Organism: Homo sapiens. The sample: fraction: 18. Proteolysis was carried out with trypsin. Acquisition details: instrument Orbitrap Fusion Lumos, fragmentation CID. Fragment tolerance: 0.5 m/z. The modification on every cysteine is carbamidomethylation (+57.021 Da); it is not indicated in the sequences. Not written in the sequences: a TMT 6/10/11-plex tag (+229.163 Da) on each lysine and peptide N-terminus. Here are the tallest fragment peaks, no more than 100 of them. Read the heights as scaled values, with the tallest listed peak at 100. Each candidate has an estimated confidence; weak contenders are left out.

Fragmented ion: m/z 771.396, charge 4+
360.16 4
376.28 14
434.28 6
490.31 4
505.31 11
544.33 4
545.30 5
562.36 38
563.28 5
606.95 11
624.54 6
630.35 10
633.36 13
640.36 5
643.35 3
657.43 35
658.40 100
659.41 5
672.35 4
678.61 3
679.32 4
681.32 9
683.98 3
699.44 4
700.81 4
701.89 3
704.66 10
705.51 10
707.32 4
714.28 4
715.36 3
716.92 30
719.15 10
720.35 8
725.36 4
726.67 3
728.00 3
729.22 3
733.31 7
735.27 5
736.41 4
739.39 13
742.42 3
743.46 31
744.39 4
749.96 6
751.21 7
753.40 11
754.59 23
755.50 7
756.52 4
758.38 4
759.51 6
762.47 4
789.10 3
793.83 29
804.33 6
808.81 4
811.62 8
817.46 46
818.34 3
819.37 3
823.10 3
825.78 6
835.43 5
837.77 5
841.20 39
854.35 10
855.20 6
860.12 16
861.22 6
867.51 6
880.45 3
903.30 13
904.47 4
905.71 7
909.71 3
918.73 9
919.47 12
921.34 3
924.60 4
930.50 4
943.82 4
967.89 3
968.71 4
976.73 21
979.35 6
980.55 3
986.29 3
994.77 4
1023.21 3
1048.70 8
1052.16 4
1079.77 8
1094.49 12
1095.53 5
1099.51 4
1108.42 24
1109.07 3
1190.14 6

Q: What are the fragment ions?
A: [(376.28, "y1"), (505.31, "y2"), (544.33, "y3-H2O"), (562.36, "y3"), (563.28, "y3 isotope"), (633.36, "y4"), (681.32, "b11^2+"), (716.92, "b12^2+"), (733.31, "b5"), (867.51, "y6"), (880.45, "b6"), (1094.49, "b8"), (1108.42, "b19^2+")]

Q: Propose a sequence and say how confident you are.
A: DDVSSFVDPGLALQDAQDLYAAGEK
Probability: 99%